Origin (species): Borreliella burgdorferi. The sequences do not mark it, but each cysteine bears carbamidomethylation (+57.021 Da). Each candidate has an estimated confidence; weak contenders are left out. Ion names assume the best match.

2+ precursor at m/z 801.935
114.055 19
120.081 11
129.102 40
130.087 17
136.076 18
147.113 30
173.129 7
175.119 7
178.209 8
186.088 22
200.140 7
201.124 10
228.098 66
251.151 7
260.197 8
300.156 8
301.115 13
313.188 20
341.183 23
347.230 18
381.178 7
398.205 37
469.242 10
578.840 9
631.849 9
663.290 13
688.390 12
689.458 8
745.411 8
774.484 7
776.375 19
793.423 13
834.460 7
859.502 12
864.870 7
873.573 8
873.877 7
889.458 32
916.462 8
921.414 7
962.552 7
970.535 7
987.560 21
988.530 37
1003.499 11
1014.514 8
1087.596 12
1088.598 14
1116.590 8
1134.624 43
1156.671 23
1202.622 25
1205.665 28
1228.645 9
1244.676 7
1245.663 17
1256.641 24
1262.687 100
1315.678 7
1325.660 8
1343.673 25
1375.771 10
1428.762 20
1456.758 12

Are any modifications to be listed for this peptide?
Yes, acetylation on the N-terminus.

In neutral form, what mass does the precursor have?
1601.855 Da; that is (m/z − 1.00728) times 2.

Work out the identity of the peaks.
1262.687 (y11) | 228.098 (b2) | 1134.624 (y9) | 129.102 (y1-H2O) | 398.205 (b4) | 147.113 (y1) | 1205.665 (y10) | 1343.673 (b12) | 1256.641 (b11) | 341.183 (b3) | 987.560 (y8) | 1428.762 (a13) | 313.188 (a3) | 114.055 (b1) | 347.230 (y3) | 1245.663 (y11-NH3) | 130.087 (y1-NH3) | 793.423 (precursor-NH3++) | 1456.758 (b13) | 859.502 (y7) | 688.390 (y12++) | 120.081 (Imm-F) | 201.124 (internal SI) | 1375.771 (y12) | 469.242 (b5) | 631.849 (y11++) | 1228.645 (a11) | 260.197 (y2) | 1014.514 (b9) | 745.411 (y13++) | 1325.660 (b12-H2O) | 173.129 (internal SI-CO) | 970.535 (y8-NH3) | 1315.678 (a12) | 1244.676 (y11-H2O) | 381.178 (b4-NH3)

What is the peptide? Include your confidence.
{"[Acetyl]-ANLGAFQNRLESIK": "99%"}

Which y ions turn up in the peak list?
y1, y2, y3, y7, y8, y9, y10, y11, y12 and y13.